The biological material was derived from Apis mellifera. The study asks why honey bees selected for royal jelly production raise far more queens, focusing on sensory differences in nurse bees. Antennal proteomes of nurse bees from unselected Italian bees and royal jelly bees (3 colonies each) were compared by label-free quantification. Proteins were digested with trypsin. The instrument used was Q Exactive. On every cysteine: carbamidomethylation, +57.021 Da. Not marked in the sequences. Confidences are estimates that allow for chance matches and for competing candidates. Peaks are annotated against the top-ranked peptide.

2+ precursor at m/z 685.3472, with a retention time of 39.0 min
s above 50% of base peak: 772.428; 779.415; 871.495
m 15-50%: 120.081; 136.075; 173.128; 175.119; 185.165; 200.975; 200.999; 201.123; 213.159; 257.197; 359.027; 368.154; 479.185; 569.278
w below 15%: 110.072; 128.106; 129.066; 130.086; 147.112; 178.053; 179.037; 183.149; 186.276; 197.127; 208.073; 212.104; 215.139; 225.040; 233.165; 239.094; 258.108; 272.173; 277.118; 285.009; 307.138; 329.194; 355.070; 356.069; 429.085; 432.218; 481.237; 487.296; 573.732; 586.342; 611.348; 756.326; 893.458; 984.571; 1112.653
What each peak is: y1 175.119; y4 432.218; y5 569.278; y7 779.415; y8 893.458; b2 201.123; a2 173.128; int(AAD) 258.108; immonium H 110.072; immonium F 120.081
Best hit: SIFENPIHAADR (confidence 99%)
Mods: none
Elemental formula: C60H92N18O19
Calculated mass: 1368.6786 Da
Error: +0.9 ppm
Share of listed intensity explained: 28%
Backbone bonds with an ion: 6 of 11
From protein: Uncharacterized protein LOC409805 isoform X1 (LOC409805, A0A7M7GQ12)
Protein positions: 68-79
Taxon: Apis mellifera
Measured neutral mass: 1368.680 Da
Order not fixed by the main ion series: S1-I2, F3-E4, P6-I7, A9-D11